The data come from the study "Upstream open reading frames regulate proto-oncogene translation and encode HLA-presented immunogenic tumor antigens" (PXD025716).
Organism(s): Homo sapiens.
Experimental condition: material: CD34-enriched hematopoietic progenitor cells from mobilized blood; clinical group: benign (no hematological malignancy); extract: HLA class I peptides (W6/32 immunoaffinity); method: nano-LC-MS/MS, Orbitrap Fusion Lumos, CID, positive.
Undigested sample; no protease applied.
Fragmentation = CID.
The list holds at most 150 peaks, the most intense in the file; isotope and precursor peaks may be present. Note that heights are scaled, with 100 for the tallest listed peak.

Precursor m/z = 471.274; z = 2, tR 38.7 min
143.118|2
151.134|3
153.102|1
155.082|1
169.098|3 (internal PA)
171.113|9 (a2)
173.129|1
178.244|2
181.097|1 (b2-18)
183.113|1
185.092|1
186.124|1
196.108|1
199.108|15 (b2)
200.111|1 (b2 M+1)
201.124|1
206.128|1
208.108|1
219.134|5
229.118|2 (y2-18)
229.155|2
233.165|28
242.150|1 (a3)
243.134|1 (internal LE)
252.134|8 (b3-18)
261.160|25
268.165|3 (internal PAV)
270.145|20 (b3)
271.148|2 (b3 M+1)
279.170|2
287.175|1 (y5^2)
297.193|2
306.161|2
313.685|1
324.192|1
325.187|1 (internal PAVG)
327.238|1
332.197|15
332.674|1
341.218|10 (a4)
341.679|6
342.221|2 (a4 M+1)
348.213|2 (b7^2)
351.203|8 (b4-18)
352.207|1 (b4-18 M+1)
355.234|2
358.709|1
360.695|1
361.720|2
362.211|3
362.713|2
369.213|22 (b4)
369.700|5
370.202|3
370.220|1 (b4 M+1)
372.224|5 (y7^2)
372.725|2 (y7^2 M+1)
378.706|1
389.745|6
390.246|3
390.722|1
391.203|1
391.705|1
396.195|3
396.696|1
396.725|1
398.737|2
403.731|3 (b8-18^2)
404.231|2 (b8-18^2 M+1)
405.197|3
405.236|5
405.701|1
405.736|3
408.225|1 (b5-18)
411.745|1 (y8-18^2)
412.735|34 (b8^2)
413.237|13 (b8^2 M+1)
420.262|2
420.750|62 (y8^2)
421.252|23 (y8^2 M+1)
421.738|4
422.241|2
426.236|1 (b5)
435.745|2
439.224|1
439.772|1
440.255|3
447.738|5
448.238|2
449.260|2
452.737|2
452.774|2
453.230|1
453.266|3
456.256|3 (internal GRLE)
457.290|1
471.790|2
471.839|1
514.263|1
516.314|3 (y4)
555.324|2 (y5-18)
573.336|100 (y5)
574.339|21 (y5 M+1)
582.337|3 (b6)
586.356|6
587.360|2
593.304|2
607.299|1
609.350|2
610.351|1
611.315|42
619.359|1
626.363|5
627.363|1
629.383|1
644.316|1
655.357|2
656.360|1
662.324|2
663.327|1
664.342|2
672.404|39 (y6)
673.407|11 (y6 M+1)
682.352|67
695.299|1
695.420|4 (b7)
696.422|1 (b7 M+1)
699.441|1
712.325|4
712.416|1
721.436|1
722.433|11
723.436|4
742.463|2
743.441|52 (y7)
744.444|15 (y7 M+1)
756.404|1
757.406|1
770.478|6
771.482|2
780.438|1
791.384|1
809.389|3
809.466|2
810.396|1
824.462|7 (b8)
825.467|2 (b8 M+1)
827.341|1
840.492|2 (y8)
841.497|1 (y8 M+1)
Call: TPAVGRLEV
P(correct): 0.99
Modified residues: none; Backbone bonds with an ion: 8 of 8; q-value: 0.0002; Species: Homo sapiens; Observed mass: 940.533 Da
Probable second peptide in the scan: SPTPHAAFL, charge 2, m/z 470.75; its peaks: b2 185.092, y2 279.170, y6 655.357, b7 662.324, y7 756.404, b8 809.389